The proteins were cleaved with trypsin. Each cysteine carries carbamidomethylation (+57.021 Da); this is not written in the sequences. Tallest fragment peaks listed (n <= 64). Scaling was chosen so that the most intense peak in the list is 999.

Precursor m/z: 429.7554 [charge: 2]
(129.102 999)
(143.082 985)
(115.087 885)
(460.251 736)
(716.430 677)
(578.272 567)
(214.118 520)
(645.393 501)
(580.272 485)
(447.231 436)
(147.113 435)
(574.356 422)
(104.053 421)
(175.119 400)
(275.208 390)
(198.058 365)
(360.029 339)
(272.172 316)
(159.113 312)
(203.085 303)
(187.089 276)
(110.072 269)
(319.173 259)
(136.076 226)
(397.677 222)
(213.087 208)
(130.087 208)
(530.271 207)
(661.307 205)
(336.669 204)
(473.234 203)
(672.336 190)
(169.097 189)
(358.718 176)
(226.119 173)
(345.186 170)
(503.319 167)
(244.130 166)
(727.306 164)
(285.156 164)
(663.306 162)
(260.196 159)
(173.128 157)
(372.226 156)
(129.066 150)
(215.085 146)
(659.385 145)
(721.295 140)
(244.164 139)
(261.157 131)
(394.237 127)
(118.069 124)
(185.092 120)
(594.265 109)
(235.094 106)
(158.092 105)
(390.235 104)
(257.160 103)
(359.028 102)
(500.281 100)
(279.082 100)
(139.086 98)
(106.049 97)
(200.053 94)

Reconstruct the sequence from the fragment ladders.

With a charge of 2+, the precursor at m/z 429.7554 amounts to 857.496 Da as a neutral molecule.

From a start of water plus a proton (19.018), the y ions read from the C-terminal end:
y1 147.113: +128.095 = K
y2 275.208: +128.095 = K
y3 390.235: +115.027 = D
y4 503.319: +113.084 = L/I
y5 574.356: +71.037 = A
y6 645.393: +71.037 = A
y7 716.430: +71.037 = A
Beyond the last y ion, up to the whole peptide (MH+): 142.07 = possibly A + A

b series (read from the N-terminus; start 1.007, a proton):
b2 143.082: +142.075 = possibly A + A
b3 214.118: +71.036 = A
b4 285.156: +71.038 = A

Result: (142.075 Da)AAALDKK, incomplete where a mass is shown. I and L are not distinguished.

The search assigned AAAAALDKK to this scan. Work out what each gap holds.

142.075 Da is AA, whose residues add up to 142.074.
Its calculated mass is 857.497 Da, and the precursor gives 857.496.

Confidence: near certain, 99%
Ion assignments: {"129.102": "y1-H2O", "143.082": "b2", "115.087": "a2", "716.430": "y7", "214.118": "b3", "645.393": "y6", "147.113": "y1", "574.356": "y5", "275.208": "y2", "130.087": "y1-NH3", "358.718": "y7++", "503.319": "y4", "285.156": "b4", "372.226": "y3-H2O", "394.237": "y8++", "390.235": "y3", "257.160": "a4"}